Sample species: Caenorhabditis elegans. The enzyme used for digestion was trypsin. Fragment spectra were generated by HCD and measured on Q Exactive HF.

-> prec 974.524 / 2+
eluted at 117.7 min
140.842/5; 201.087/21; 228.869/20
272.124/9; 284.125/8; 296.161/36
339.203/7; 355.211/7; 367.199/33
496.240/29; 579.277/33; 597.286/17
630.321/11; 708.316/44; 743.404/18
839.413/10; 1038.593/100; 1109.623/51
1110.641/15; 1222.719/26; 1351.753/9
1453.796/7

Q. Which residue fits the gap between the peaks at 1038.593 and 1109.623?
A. Observed difference: 71.030. Matching residue: alanine (A). Residue mass: 71.037.

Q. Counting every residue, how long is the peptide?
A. Length: 19 residues.

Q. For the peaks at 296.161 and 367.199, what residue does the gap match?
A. Taking the difference yields 71.038, in agreement with alanine (A), residue mass 71.037.

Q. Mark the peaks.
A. 201.087 = internal AE | 272.124 = internal AAE | 296.161 = b3 | 339.203 = a4 | 355.211 = y3 | 367.199 = b4 | 496.240 = b5 | 579.277 = b6-H2O | 597.286 = b6 | 630.321 = y6 | 708.316 = b7-H2O | 743.404 = y7 | 839.413 = b8 | 1038.593 = y10 | 1109.623 = y11 | 1222.719 = y12 | 1351.753 = y13

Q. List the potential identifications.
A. (-17.03)-QLAAETELAPVVLSTSHAK [0.99]

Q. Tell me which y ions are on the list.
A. y3, y6, y7, y10, y11, y12 and y13.

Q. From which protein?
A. Transaldolase (tald-1, Q966C7), residues 251 to 269.

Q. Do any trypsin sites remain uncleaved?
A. Zero missed sites.

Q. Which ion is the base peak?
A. m/z 1038.593 is identified as y10, representing the last 10 residues (PVVLSTSHAK), charge 1+.